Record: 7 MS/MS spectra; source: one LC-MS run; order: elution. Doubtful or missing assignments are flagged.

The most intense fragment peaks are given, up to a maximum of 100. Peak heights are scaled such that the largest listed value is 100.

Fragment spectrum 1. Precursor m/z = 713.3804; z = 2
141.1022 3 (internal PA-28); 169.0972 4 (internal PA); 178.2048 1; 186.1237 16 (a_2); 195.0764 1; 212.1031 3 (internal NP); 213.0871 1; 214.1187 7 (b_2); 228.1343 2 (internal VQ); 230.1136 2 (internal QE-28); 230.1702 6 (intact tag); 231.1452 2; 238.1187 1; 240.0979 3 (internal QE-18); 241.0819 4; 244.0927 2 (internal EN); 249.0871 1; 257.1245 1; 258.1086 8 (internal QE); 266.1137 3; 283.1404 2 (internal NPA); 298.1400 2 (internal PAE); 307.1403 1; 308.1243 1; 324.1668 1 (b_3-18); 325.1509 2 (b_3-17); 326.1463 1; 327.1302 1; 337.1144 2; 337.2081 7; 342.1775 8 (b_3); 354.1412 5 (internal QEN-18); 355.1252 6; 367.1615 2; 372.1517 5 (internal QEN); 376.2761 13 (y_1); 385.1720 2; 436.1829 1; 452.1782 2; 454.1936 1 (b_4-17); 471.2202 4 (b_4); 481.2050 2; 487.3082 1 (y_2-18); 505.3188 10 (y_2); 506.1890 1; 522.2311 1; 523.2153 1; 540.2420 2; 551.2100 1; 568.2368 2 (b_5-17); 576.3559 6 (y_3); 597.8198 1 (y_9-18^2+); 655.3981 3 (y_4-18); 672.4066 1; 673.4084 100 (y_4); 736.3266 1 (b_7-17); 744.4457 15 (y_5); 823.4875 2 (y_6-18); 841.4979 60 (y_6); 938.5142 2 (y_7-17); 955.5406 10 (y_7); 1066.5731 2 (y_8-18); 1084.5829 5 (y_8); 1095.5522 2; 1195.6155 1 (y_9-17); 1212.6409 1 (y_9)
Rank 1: NVQENPAPAEK[+229.1629] [secure]
Modified residues: a TMT 6/10/11-plex tag on K11
Mass error: -0.0 ppm
Protein match: Zinc phosphodiesterase ELAC protein 2 (Elac2, Q80Y81)
Location: 462-472
Protein's organism: Mus musculus

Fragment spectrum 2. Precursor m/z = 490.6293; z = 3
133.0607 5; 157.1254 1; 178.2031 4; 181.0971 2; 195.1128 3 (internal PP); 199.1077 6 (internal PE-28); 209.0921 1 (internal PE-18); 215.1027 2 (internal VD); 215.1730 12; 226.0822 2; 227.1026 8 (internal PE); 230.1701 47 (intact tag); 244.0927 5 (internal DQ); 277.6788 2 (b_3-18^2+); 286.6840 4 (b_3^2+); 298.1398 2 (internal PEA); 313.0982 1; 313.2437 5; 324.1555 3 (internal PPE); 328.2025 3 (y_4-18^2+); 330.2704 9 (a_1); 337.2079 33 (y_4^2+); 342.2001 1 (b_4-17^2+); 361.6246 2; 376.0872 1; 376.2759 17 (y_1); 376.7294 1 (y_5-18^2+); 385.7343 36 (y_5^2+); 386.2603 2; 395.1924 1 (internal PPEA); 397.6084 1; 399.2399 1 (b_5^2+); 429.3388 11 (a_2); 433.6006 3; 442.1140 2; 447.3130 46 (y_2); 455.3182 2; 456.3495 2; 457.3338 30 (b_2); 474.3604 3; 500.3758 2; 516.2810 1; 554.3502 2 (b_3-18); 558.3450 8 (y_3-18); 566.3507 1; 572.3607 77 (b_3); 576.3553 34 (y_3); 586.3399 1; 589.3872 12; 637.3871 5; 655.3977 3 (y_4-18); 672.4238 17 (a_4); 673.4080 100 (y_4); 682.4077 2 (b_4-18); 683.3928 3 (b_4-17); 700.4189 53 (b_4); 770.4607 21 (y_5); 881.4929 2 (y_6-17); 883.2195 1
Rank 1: [+229.1629]-KVDQPPEAK[+229.1629] [uncertain] or K[+229.1629]VDQPPEAK[+229.1629] [uncertain]
Protein match: Heat shock protein 105 kDa (Hsph1, Q61699)
Location: 578-586
Protein's organism: Mus musculus

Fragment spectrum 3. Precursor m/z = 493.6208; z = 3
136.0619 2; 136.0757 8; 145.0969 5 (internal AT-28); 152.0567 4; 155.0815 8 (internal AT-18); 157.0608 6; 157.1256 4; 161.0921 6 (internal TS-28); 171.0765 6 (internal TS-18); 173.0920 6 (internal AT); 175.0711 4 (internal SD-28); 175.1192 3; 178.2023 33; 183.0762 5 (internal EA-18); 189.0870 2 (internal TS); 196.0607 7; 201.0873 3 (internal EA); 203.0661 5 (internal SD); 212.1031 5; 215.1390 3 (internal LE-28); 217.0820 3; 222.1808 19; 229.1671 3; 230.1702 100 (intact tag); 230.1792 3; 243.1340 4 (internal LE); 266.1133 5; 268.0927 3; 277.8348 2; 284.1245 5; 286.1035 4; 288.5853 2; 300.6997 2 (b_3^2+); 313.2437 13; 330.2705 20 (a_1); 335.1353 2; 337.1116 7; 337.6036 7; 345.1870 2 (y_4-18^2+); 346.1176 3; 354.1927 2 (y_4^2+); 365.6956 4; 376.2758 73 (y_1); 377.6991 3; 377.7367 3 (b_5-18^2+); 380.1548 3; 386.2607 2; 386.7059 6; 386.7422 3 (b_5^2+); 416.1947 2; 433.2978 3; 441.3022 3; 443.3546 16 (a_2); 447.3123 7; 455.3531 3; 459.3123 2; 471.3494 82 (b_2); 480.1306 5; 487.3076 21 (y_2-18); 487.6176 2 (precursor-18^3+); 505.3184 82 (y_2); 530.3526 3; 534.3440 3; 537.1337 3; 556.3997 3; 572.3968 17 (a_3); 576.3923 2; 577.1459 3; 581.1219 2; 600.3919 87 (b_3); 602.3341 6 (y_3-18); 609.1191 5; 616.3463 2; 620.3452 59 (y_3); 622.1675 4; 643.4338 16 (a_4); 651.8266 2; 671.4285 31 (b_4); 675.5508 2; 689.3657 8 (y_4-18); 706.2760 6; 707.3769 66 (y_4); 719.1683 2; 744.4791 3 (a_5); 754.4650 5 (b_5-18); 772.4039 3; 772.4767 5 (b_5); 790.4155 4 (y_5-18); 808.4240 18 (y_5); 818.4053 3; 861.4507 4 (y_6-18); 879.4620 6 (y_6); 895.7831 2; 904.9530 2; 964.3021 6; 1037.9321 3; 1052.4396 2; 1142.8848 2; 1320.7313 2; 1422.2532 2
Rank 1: K[+229.1629]LEATSDEK[+229.1629] [probable]
Modified residues: a TMT 6/10/11-plex tag on K1 and a TMT 6/10/11-plex tag on K9
Mass error: +0.8 ppm
Protein match: GRIP and coiled-coil domain-containing protein 2 (Gcc2, Q8CHG3)
Location: 203-211
Protein's organism: Mus musculus

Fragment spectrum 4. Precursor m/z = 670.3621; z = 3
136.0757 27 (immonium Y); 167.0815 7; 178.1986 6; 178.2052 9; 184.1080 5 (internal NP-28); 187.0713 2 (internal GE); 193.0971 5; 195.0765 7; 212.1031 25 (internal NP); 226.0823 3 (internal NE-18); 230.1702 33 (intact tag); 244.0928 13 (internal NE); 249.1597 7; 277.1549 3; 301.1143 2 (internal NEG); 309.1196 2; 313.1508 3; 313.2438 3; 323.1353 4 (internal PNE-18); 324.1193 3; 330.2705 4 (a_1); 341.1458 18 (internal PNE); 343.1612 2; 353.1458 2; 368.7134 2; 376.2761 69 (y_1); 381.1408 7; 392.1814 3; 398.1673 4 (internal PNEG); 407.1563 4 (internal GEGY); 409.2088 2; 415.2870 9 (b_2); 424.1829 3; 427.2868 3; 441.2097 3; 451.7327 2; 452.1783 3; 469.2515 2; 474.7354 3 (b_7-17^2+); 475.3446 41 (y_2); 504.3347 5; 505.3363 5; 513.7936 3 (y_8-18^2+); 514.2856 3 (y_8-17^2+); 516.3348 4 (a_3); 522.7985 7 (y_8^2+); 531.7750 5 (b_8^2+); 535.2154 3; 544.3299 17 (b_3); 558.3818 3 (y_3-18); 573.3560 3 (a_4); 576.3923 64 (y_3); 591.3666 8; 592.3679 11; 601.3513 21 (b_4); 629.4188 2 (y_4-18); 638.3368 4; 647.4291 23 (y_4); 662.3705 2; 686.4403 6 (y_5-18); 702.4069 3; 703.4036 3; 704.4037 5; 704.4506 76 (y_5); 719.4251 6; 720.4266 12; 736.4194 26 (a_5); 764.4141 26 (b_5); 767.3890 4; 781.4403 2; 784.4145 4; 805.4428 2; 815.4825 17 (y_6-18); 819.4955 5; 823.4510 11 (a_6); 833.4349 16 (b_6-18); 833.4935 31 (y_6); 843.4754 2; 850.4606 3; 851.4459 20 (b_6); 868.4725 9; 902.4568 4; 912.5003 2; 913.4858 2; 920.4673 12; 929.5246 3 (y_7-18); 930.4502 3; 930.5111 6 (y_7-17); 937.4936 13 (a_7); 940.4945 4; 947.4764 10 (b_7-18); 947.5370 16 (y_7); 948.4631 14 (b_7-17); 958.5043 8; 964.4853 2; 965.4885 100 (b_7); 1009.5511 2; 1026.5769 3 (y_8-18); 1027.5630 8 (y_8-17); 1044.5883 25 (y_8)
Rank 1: K[+229.1629]GEGYSNPNEGATVK[+229.1629] [favoured] or [+229.1629]-KGEGYSNPNEGATVK[+229.1629] [outside chance]
Protein match: Peptidyl-prolyl cis-trans isomerase FKBP5 (Fkbp5, Q64378)
Location: 155-169
Protein's organism: Mus musculus

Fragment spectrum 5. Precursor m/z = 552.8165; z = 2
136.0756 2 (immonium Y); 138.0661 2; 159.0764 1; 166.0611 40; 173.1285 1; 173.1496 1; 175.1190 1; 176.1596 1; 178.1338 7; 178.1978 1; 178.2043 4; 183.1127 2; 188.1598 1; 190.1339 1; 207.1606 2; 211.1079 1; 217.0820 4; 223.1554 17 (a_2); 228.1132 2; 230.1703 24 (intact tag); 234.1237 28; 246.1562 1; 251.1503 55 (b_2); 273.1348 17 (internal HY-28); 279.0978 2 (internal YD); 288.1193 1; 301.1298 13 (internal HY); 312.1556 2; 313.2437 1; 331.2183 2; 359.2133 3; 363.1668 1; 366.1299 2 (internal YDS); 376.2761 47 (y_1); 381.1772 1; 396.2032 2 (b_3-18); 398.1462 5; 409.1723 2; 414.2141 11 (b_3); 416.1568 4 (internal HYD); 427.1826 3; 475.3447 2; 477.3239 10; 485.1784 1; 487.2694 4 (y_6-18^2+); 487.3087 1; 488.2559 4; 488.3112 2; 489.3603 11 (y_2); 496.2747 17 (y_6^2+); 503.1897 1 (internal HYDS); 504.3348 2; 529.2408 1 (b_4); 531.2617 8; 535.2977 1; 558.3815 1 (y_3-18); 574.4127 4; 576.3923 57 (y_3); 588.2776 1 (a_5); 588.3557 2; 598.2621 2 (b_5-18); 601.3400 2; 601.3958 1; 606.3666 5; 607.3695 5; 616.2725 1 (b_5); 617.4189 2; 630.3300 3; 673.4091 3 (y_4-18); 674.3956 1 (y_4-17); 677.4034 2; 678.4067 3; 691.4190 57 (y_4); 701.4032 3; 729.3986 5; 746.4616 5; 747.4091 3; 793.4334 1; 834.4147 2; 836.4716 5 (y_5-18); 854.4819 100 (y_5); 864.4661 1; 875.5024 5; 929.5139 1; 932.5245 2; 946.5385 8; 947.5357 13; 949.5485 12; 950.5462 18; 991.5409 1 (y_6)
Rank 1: IHYDSIK[+229.1629] [secure]
Modified residues: a TMT 6/10/11-plex tag on K7
Mass error: +0.6 ppm
Protein match: Dimethylglycine dehydrogenase, mitochondrial (Dmgdh, Q9DBT9)
Location: 101-107
Protein's organism: Mus musculus

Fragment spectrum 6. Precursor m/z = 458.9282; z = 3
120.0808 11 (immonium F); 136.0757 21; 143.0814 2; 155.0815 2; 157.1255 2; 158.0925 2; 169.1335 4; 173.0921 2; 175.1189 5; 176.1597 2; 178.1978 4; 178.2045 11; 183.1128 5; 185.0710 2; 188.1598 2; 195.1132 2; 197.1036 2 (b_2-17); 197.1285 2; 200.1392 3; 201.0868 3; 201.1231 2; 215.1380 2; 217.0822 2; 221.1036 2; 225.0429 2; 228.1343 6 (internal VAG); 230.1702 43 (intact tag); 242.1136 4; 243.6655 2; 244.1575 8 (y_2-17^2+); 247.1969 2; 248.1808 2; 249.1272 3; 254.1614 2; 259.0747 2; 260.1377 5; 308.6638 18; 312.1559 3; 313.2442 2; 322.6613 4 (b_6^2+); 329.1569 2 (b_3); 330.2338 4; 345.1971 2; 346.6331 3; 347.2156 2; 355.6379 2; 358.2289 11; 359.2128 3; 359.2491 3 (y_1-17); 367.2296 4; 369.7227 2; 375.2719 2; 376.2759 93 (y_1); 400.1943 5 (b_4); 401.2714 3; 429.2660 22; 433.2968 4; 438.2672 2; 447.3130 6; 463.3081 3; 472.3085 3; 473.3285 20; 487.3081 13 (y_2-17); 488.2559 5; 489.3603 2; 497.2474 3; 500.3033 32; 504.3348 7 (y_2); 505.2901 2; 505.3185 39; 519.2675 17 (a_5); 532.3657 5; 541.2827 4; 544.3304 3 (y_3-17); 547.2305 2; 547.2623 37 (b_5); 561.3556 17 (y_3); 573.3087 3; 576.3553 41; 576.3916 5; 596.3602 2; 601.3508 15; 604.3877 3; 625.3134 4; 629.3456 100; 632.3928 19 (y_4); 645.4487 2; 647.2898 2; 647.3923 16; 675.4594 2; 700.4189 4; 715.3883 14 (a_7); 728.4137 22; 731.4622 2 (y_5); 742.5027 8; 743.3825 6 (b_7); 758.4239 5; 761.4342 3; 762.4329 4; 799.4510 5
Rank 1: GRDAFPVAGQK[+229.1629] [secure]
Modified residues: a TMT 6/10/11-plex tag on K11
Mass error: +0.7 ppm
Protein match: UV excision repair protein RAD23 homolog A (Rad23a, P54726)
Location: 37-47
Protein's organism: Mus musculus

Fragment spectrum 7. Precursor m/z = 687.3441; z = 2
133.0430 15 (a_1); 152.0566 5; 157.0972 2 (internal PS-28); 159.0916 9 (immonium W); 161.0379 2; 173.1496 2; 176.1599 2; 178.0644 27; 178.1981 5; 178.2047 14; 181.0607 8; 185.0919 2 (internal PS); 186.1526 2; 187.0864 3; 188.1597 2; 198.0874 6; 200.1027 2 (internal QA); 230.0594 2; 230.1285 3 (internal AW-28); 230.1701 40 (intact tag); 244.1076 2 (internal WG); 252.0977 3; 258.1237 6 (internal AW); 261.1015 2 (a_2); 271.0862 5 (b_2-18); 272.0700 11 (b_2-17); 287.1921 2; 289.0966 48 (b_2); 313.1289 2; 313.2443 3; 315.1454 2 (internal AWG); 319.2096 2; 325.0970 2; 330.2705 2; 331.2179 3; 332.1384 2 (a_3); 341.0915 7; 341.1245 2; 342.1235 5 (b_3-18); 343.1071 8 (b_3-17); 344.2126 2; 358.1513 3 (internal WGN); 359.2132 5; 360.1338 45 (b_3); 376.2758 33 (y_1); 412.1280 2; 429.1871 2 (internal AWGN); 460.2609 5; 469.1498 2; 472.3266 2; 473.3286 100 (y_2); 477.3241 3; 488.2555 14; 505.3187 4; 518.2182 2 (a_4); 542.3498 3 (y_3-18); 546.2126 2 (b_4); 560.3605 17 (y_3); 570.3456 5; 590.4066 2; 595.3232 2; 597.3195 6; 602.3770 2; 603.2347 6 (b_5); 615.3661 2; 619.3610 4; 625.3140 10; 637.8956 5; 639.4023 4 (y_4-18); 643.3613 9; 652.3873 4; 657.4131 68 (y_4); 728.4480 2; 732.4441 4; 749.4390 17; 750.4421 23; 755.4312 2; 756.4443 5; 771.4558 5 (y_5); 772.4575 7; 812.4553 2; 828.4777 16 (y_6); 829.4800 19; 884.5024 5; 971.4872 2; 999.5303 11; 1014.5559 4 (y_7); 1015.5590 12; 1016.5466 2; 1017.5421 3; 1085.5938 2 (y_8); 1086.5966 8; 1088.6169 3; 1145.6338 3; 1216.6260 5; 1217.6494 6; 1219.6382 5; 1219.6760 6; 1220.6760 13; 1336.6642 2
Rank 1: C[+57.0215]QAWGNPSPK[+229.1629] [secure]
Modified residues: carbamidomethylation on C1 and a TMT 6/10/11-plex tag on K10
Mass error: -1.8 ppm
Protein match: Intercellular adhesion molecule 1 (Icam1, P13597)
Location: 422-431
Protein's organism: Mus musculus

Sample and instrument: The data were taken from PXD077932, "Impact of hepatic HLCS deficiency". The biological source of the sample is Mus musculus. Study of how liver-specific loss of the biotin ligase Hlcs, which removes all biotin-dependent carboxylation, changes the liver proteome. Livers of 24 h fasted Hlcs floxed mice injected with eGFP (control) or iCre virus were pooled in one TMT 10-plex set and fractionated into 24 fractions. Experimental condition: run type: fraction series; material: liver; genotype: Hlcs floxed; time: 24 h fasted; tmt mix: eGFP-injected control and iCre-injected Hlcs liver knockout; fraction: 19. For digestion, trypsin was used. For these measurements the instrument was Orbitrap Fusion Lumos and fragmentation was done by HCD.